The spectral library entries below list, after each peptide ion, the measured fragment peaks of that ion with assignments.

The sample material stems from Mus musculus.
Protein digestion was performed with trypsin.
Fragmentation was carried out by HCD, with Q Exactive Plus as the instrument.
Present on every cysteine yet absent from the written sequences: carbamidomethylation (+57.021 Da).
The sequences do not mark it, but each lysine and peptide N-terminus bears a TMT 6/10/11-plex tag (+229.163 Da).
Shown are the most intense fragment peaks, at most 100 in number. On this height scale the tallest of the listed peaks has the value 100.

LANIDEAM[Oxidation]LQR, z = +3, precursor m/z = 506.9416
* 101.071[4] = immonium Q
* 102.055[17] = immonium E
* 110.071[9]
* 112.087[3] = immonium R-17
* 120.081[12]
* 136.075[20]
* 138.055[4]
* 155.081[3]
* 155.117[4]
* 158.092[6] = y1-17
* 167.092[3]
* 169.133[3]
* 173.149[3]
* 175.119[30] = y1
* 176.159[3]
* 183.112[7]
* 185.055[4]
* 187.107[4]
* 188.159[4]
* 200.139[6]
* 201.123[4]
* 217.081[5]
* 219.079[3]
* 226.082[5]
* 229.118[8]
* 230.170[58] = tag ion
* 242.149[3]
* 243.664[3]
* 244.092[3]
* 244.157[3]
* 245.076[11]
* 245.180[3]
* 248.180[3]
* 250.152[4]
* 268.139[3]
* 269.124[3]
* 285.672[3]
* 286.150[10] = y2-17
* 294.143[5]
* 298.701[12]
* 301.207[3]
* 303.177[12] = y2
* 315.259[9] = a1
* 316.113[3] = internal DEA
* 341.187[3]
* 343.253[30] = b1
* 345.195[6]
* 376.275[44]
* 386.295[4] = a2
* 389.213[7]
* 399.235[4] = y3-17
* 414.290[39] = b2
* 416.260[16] = y3
* 418.248[4]
* 426.245[3]
* 446.243[21]
* 450.254[5]
* 453.793[7]
* 464.270[4]
* 472.274[3]
* 482.270[4]
* 483.311[3]
* 486.322[4]
* 487.270[6]
* 487.307[15]
* 499.298[18] = y4-64
* 500.338[15] = a3
* 504.333[28]
* 510.806[6]
* 511.307[29] = b3-17
* 527.329[4]
* 528.333[100] = b3
* 531.333[10]
* 559.328[30]
* 563.294[7] = y4
* 570.335[19] = y5-64
* 577.353[3]
* 591.332[3]
* 613.424[7] = a4
* 617.418[4]
* 618.355[7]
* 634.333[8] = y5
* 641.416[12] = b4
* 648.390[3]
* 658.395[17]
* 672.373[3]
* 675.366[3]
* 675.867[25]
* 681.365[6]
* 699.376[18] = y6-64
* 704.377[20]
* 713.363[4]
* 756.443[19] = b5
* 763.372[6] = y6
* 787.437[12]
* 814.404[17] = y7-64
* 878.394[3] = y7
* 885.483[5] = b6
* 901.477[8]
* 956.517[3] = b7
Est. probability: 0.99

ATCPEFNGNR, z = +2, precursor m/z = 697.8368
* 110.071[2]
* 112.087[11] = immonium R-17
* 115.087[4]
* 116.070[2]
* 119.081[2]
* 120.081[24] = immonium F
* 133.042[2] = immonium C(cam)
* 157.072[2]
* 157.108[2] = y1-18
* 158.092[13] = y1-17
* 172.071[6] = internal NG
* 173.149[4]
* 175.118[42] = y1
* 175.156[4]
* 176.159[7]
* 178.053[2]
* 186.153[5]
* 188.159[10]
* 199.107[6] = internal PE-28
* 213.087[2]
* 227.102[14] = internal PE
* 229.167[2]
* 229.185[2]
* 230.169[100] = tag ion
* 238.082[4]
* 248.180[2]
* 255.108[5]
* 258.090[2] = internal CP
* 262.207[2]
* 272.134[11] = y2-17
* 273.212[32] = a1
* 286.114[2] = internal NGN
* 289.160[5] = y2
* 297.223[2]
* 301.206[40] = b1
* 312.129[6]
* 319.139[2] = internal FNG
* 328.166[2]
* 329.156[7] = y3-17
* 330.173[2]
* 346.181[9] = y3
* 358.227[6]
* 366.140[2]
* 374.170[7] = internal PEF
* 374.258[8] = a2
* 376.273[2]
* 387.133[6] = internal CPE
* 391.134[2]
* 402.254[20] = b2
* 408.161[2]
* 409.146[4]
* 419.281[2]
* 425.189[2]
* 426.172[5]
* 443.200[8] = y4-17
* 460.224[7] = y4
* 471.276[6]
* 488.212[4] = y8-18(2+)
* 490.263[2]
* 518.259[2]
* 534.289[16] = a3
* 542.274[4]
* 544.275[2] = b3-18
* 554.261[2]
* 556.213[2]
* 562.284[46] = b3
* 565.271[2]
* 582.549[3]
* 585.316[2]
* 590.265[4] = y5-17
* 607.293[24] = y5
* 659.278[4] = internal PEFNGN
* 675.821[6]
* 688.830[11] = precursor-18(2+)
* 689.325[18] = precursor-17(2+)
* 689.385[2]
* 692.068[6]
* 760.382[12] = a5
* 788.378[33] = b5
* 799.333[2]
* 816.361[5] = y7-17
* 833.387[28] = y7
* 907.448[4] = a6
* 935.446[7] = b6
* 967.543[2]
* 968.042[2]
* 976.392[4] = y8-17
* 993.415[9] = y8
* 1049.489[5] = b7
* 1094.464[15] = y9
* 1106.510[3] = b8
* 1165.502[10]
* 1219.510[5]
* 1220.516[5]
* 1221.526[8]
* 1223.512[4]
* 1236.543[11]
* 1237.537[30]
* 1237.665[2]
* 1239.546[32]
Est. probability: 0.99

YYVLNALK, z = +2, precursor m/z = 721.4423
* 101.071[1]
* 109.076[15]
* 110.071[5]
* 120.081[3]
* 136.075[5] = immonium Y
* 159.091[3]
* 173.149[6]
* 175.119[5]
* 175.156[4]
* 176.159[5]
* 186.087[1] = internal NA
* 186.152[5]
* 188.159[8]
* 201.102[4]
* 202.082[1]
* 210.087[3]
* 221.159[1]
* 228.097[1]
* 229.166[1]
* 230.169[100] = tag ion
* 235.144[1] = internal YV-28
* 248.180[13]
* 263.138[1] = internal YV
* 283.070[4]
* 299.170[4] = internal LNA
* 313.243[1]
* 315.178[1]
* 315.258[5]
* 331.253[1]
* 333.678[5]
* 343.252[7]
* 344.212[2]
* 365.237[22] = a1
* 371.175[3]
* 375.272[1]
* 376.223[3] = internal YVL
* 376.274[42] = y1
* 390.221[3]
* 393.232[44] = b1
* 481.270[3]
* 489.358[15] = y2
* 528.301[10] = a2
* 555.307[1]
* 556.295[39] = b2
* 560.395[13] = y3
* 578.265[1]
* 578.305[1]
* 627.366[8] = a3
* 655.363[34] = b3
* 657.416[1] = y4-17
* 658.415[1]
* 674.437[18] = y4
* 685.405[1]
* 686.406[2]
* 689.370[1]
* 689.929[4]
* 712.928[9] = precursor-17(2+)
* 740.449[1] = a4
* 768.447[14] = b4
* 770.493[1] = y5-17
* 787.520[19] = y5
* 854.490[1] = a5
* 882.488[13] = b5
* 886.588[10] = y6
* 925.529[1] = a6
* 953.526[9] = b6
* 1049.653[10] = y7
* 1066.606[4] = b7
* 1100.664[4]
* 1212.714[5]
* 1267.722[1]
* 1269.727[1]
* 1283.754[5]
* 1284.755[12]
* 1287.764[9]
Est. probability: 0.99